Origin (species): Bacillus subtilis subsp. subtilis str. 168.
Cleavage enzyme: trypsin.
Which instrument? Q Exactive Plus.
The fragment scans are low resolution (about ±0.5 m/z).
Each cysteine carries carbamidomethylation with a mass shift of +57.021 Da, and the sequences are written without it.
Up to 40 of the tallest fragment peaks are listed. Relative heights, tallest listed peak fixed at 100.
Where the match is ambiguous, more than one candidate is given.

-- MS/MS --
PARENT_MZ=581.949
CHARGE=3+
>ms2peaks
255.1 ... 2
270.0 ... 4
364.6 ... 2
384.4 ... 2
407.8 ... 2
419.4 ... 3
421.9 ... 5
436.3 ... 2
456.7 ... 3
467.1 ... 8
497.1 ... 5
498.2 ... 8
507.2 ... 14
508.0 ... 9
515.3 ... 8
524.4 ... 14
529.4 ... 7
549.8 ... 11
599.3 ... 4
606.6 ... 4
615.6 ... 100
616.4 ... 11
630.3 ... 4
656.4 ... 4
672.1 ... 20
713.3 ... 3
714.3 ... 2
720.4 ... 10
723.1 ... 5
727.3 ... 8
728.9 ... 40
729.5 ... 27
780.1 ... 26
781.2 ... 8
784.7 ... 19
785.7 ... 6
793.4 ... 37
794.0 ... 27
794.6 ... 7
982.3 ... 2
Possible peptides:
1. GTENLTDTGQAMQHIK	very strong, 99%
PTMs: none
Elemental formula: C71H118N22O27S
Calculated mass: 1742.8257 Da
Cleavages seen: 7 of 15
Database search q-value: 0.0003
Protein: Putative sensory transducer protein YvaQ (yvaQ, O32239)
Position in protein: 466-481
Measured neutral mass: 1742.825 Da
Order not fixed by the main ion series: G1-T2, T6-T8, G9-Q10, M12-K16
Assigned peaks: b3-H2O+ (270.0) | b8-H2O++ (407.8) | b9-H2O++ (436.3) | y8++ (456.7) | y9++ or y4-H2O+ (507.2) | b5+ (515.3) | b6-NH3+ (599.3) | y11++ (615.6) | y5+ (656.4) | y12++ (672.1) | b7-H2O+ (713.3) | y6+ (727.3) | y13++ (728.9) | y14-H2O++ or y14-NH3++ (784.7) | y14++ (793.4)